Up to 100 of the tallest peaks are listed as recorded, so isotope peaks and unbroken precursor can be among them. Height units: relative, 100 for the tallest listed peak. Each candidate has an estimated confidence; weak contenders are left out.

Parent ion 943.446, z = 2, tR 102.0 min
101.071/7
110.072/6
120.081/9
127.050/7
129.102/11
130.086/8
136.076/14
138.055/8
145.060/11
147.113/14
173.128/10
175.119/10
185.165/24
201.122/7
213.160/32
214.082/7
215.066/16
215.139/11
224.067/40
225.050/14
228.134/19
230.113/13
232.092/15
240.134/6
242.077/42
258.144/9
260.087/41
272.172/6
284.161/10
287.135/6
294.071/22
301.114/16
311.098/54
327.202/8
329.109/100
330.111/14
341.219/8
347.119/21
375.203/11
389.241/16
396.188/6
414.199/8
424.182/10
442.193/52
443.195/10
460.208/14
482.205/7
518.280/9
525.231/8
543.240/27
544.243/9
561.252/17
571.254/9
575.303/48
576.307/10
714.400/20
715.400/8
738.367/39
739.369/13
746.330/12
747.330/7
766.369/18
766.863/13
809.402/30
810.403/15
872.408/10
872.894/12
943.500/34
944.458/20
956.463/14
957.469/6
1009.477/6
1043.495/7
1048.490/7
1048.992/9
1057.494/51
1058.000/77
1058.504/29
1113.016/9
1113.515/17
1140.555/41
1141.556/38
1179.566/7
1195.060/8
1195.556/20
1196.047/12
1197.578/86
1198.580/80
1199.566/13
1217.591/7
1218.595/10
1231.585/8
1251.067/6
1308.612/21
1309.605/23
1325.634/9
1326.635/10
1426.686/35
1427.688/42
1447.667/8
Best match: (cam)-DSSITQGPSFAYGELEK, probability 0.65 / D(cam)SSITQGPSFAYGELEK, probability 0.10 / other, probability 0.25
Measured neutral mass: 1884.877 Da
Identified fragments for the leading candidate:
mz,ion
101.071,imm. Q
120.081,imm. F
129.102,y1-H2O
130.086,y1-NH3
136.076,imm. Y
145.060,a1
147.113,y1
173.128,internal-SI-CO
201.122,internal-SI
215.139,internal-IT
230.113,internal-TQ
232.092,a2
242.077,b2-H2O
258.144,y2-H2O
260.087,b2
287.135,internal-TQG
329.109,b3-H2O
330.111,b3-H2O+i
347.119,b3
389.241,y3
442.193,b4-H2O
443.195,b4-H2O+i
460.208,b4
518.280,y4
543.240,b5-H2O
544.243,b5-H2O+i
561.252,b5
575.303,y5
576.307,y5+i
738.367,y6
739.369,y6+i
746.330,b7
747.330,b7+i
809.402,y7
810.403,y7+i
956.463,y8
957.469,y8+i
1043.495,y9
1140.555,y10
1141.556,y10+i
1179.566,y11-H2O
1197.578,y11
1198.580,y11+i
1308.612,y12-NH3
1309.605,y12-NH3+i
1325.634,y12
1326.635,y12+i
1426.686,y13
1427.688,y13+i

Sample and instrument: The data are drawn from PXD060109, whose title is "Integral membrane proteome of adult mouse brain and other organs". The sample material stems from Mus musculus. Protein cleavage by trypsin.